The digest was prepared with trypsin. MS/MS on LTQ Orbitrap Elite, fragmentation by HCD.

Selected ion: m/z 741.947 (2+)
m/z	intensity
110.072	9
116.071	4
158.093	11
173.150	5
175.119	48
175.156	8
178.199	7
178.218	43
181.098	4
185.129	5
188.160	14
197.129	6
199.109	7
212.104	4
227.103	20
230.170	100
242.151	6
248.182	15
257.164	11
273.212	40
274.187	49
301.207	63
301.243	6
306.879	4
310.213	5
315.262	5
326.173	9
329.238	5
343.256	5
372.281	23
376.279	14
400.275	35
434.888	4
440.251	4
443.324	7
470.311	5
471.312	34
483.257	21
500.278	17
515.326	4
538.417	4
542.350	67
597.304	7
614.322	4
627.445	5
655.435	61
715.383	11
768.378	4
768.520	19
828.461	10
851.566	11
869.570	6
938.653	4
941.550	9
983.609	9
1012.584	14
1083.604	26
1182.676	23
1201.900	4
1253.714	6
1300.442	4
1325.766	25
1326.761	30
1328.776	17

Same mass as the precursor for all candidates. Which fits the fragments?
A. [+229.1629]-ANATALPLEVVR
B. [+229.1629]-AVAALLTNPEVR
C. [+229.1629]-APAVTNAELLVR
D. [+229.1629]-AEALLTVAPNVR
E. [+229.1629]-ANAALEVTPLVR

B

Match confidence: confident
Fragment matches:
175.12 y(1)+ +R
274.19 y(2)+ +V
500.28 y(4)+ +PE
614.32 y(5)+ +N
715.38 y(6)+ +T
828.46 y(7)+ +L
941.55 y(8)+ +L
1012.58 y(9)+ +A
1083.60 y(10)+ +A
1182.68 y(11)+ +V
301.21 b(1)+ +[+229.1629]-A
400.28 b(2)+ +V
471.31 b(3)+ +A
542.35 b(4)+ +A
655.44 b(5)+ +L
768.52 b(6)+ +L
869.57 b(7)+ +T
983.61 b(8)+ +N
158.09 y(1)-NH3+
257.16 y(2)-NH3+
483.26 y(4)-NH3+
597.30 y(5)-NH3+
851.57 b(7)-H2O+
273.21 a(1)+
372.28 a(2)+
443.32 a(3)+
185.13 AL internal
199.11 PE-CO internal
212.10 NP internal
227.10 PE internal
242.15 VAA internal
326.17 PEV internal
230.17 cleaved tag